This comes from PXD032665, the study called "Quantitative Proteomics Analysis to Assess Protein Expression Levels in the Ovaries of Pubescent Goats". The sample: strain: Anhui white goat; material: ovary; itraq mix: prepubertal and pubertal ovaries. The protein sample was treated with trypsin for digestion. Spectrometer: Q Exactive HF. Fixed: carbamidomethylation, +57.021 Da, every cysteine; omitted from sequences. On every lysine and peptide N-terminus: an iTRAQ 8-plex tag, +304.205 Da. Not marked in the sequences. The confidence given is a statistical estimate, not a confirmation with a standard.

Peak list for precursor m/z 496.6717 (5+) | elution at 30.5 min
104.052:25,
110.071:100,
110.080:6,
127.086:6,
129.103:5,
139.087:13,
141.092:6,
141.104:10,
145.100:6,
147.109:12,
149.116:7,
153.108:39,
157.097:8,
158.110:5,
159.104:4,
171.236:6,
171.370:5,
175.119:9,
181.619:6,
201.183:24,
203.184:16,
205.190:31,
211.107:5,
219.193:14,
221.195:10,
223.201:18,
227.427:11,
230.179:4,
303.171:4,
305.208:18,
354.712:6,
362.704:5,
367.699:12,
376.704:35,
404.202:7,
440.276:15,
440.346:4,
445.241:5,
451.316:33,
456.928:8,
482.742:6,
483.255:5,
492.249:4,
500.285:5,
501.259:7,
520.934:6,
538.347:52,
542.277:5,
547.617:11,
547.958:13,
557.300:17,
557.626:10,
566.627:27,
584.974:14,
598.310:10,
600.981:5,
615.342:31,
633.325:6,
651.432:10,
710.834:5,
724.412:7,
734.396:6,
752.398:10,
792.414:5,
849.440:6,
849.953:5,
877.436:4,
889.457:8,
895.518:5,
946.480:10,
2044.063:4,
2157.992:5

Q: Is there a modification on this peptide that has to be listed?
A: No modification to report.

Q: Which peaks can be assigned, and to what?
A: y_1 (451.316), y_2 (538.347), y_3 (651.432), y_7(2+) (542.277), b_2 (615.342), b_3 (752.398), b_3(2+) (376.704), b_4 (849.440), b_5(2+) (482.742), b_8(3+) (547.617), b_9(3+) (566.627), b_3-18 (734.396), b_3-18(2+) (367.699), b_5-18 (946.480), a_3 (724.412), PDKED internal (889.457), imm(M) (104.052), imm(H) (110.071)

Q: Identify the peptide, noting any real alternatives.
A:
1) FYHPDKEDGMLSK	0.99

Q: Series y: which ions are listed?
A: y1, y2, y3 and y7.